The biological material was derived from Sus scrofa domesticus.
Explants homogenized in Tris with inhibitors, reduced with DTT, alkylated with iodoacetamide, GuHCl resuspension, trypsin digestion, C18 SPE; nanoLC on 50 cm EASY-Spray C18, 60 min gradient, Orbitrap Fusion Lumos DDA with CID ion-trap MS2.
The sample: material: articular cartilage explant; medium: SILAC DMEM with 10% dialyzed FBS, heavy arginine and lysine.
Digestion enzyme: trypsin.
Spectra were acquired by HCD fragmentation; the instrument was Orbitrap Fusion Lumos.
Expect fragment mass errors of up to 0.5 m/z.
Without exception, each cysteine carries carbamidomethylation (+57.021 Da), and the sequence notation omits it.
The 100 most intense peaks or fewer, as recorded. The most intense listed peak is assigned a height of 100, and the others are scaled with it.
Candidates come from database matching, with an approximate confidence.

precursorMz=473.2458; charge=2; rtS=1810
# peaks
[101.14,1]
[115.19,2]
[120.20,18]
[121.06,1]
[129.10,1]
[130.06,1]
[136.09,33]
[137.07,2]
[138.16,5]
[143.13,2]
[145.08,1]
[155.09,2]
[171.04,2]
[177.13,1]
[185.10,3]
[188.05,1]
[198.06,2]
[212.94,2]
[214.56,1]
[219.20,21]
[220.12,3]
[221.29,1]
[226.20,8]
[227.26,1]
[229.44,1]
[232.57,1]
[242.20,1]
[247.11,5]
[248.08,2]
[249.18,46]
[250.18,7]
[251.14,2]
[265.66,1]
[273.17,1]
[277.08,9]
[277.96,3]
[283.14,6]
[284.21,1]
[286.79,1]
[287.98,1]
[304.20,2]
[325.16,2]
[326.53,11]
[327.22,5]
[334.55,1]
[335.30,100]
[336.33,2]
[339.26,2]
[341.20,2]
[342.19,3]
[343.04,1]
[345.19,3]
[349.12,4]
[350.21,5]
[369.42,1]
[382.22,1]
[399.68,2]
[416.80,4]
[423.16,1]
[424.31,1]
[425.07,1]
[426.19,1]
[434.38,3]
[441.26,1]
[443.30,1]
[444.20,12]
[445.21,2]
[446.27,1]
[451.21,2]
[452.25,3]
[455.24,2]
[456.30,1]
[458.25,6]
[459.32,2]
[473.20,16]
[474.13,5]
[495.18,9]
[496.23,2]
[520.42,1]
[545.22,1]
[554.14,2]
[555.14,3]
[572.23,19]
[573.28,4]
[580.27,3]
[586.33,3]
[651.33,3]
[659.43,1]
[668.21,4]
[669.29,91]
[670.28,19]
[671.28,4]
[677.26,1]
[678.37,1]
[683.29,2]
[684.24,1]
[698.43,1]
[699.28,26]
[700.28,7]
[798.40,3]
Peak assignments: 185.10 (y1+ +R(+10)) | 345.19 (y2+ +C) | 444.20 (y3+ +V) | 572.23 (y4+ +Q) | 669.29 (y5+ +P) | 335.30 (y5++) | 416.80 (y6++ +Y) | 277.08 (b2+ +LY) | 555.14 (y4-NH3+) | 651.33 (y5-H2O+) | 249.18 (a2+) | 136.09 (Y immonium) | 445.21 (y3+ iso1) | 670.28 (y5+ iso1)
Peptide: LYPQVCR(+10) - confident, 99%
Modifications: a heavy SILAC label on R7; Formula: C35[13C]6H66N8[15N]4O11S; Monoisotopic mass: 944.4777 Da; Mass error: -0.7 ppm; Matched intensity: 55%; Backbone bonds with an ion: 6 of 6; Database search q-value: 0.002; Precursor neutral mass: 944.477 Da; Stretches of unproven order: none